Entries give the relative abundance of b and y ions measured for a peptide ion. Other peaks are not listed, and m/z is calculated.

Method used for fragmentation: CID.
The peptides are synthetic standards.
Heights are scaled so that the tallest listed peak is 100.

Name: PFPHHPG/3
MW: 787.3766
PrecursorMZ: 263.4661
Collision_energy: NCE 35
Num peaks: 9
173.092 100 y2
224.109 9 y4^2
240.124 7 b4^2
245.128 20 b2
272.635 8 y5^2
308.653 97 b5^2
310.151 5 y3
346.169 29 y6^2
479.240 9 b4

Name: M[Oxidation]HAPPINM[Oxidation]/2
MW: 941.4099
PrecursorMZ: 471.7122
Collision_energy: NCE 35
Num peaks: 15
166.053 15 y1
280.096 75 y2
285.102 5 b2
332.168 1 b6^2
356.139 24 b3
389.189 7 b7^2
393.180 6 y3
398.195 2 y7^2
453.191 20 b4
490.233 7 y4
550.244 2 b5
587.286 17 y5
658.323 5 y6
663.328 100 b6
777.371 38 b7

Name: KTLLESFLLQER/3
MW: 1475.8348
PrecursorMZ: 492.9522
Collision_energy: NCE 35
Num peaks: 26
175.119 3 y1
216.614 4 y3^2
273.156 26 y4^2
304.162 23 y2
329.698 27 y5^2
336.700 2 b6^2
343.234 2 b3
403.232 6 y6^2
410.234 11 b7^2
432.220 90 y3
446.748 9 y7^2
456.318 9 b4
466.776 71 b8^2
511.269 2 y8^2
523.318 37 b9^2
545.304 100 y4
585.361 9 b5
587.348 24 b10^2
651.869 8 b11^2
658.388 28 y5
672.393 8 b6
674.877 2 y11^2
805.457 6 y6
819.461 37 b7
932.545 24 b8
1045.629 3 b9

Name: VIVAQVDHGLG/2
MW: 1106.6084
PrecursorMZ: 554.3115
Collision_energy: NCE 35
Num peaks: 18
213.160 30 b2
299.153 4 y6^2
312.228 16 b3
383.265 11 b4
398.701 4 y8^2
448.235 21 y9^2
460.253 14 b9^2
498.231 19 y5
504.777 5 y10^2
511.324 14 b5
516.795 100 b10^2
597.299 18 y6
610.392 11 b6
725.358 21 y7
796.395 39 y8
862.478 4 b8
895.463 74 y9
919.500 18 b9

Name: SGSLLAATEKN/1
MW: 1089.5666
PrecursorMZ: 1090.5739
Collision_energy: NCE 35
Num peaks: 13
458.261 7 b5
491.246 32 y4
529.298 10 b6
562.283 28 y5
600.335 24 b7
633.320 22 y6
701.383 26 b8
746.404 21 y7
830.425 51 b9
859.488 7 y8
946.520 15 y9
958.520 100 b10
1003.542 8 y10

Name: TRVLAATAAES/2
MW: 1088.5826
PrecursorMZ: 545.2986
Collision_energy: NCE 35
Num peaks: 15
235.092 3 y2
306.130 2 y3
357.224 1 b3
377.167 3 y4
392.737 5 b8^2
428.256 17 b9^2
470.309 9 b4
478.214 28 y5
492.777 100 b10^2
612.383 12 b6
620.289 3 y7
713.430 9 b7
784.468 12 b8
855.505 20 b9
984.547 8 b10

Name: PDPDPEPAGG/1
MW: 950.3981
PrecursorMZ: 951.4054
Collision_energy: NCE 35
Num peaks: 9
301.151 21 y4
425.167 13 b4
522.219 2 b5
527.246 81 y6
651.262 51 b6
739.326 100 y8
819.352 20 b8
854.353 16 y9
876.373 11 b9

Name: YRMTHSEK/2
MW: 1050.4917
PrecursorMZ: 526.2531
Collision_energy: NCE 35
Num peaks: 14
320.172 7 b2
345.163 20 b5^2
363.187 27 y3
388.679 27 b6^2
444.721 53 y7^2
451.212 13 b3
453.200 100 b7^2
500.246 27 y4
552.260 13 b4
601.294 13 y5
689.319 53 b5
732.334 13 y6
776.351 33 b6
905.393 60 b7